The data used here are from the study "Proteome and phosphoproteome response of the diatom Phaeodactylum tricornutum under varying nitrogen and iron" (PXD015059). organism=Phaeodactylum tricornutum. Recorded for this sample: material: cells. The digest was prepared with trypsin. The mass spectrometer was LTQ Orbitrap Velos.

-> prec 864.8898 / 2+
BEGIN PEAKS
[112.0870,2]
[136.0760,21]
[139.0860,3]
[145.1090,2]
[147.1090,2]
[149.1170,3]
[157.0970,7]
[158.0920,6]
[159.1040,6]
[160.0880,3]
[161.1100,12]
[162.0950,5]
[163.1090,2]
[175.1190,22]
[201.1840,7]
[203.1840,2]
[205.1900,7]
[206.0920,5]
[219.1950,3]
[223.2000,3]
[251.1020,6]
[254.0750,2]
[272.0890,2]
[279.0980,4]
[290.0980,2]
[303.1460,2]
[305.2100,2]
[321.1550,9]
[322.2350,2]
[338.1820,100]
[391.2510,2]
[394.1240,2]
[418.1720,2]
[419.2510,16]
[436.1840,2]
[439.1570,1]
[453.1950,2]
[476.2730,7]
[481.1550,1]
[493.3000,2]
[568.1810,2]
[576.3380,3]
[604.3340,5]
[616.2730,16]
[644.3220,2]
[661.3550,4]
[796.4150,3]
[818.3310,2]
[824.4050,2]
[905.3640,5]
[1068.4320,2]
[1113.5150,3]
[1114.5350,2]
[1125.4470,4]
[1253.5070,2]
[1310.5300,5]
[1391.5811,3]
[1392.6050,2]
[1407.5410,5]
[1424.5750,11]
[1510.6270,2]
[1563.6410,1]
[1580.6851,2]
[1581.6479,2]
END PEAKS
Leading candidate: (+304.21)-NGQGYSSDYDYR (confidence 99%)
PTMs: an iTRAQ 8-plex tag on the N-terminus
Calculated mass: 1727.7694 Da
Precursor error: -2.5 ppm
Explained intensity: 68%
Measured neutral mass: 1727.765 Da
Assigned peaks: y2 (338.1820), y1 (175.1190), Imm-Y (136.0760), y4 (616.2730), b1 (419.2510), y2-NH3 (321.1550), b2 (476.2730), y1-NH3 (158.0920), YS internal (251.1020), b3 (604.3340), y11 (1310.5300), y7 (905.3640), b4 (661.3550), y9 (1125.4470), DY internal (279.0980), a3 (576.3380), b8 (1113.5150), y6 (818.3310), SSD internal (290.0980), Imm-R-NH3 (112.0870), cleaved tag (305.2100), DYD internal (394.1240), b4-NH3 (644.3220), y3-NH3 (436.1840), y8 (1068.4320), y10 (1253.5070), SSD-H2O internal (272.0890), SDYD internal (481.1550)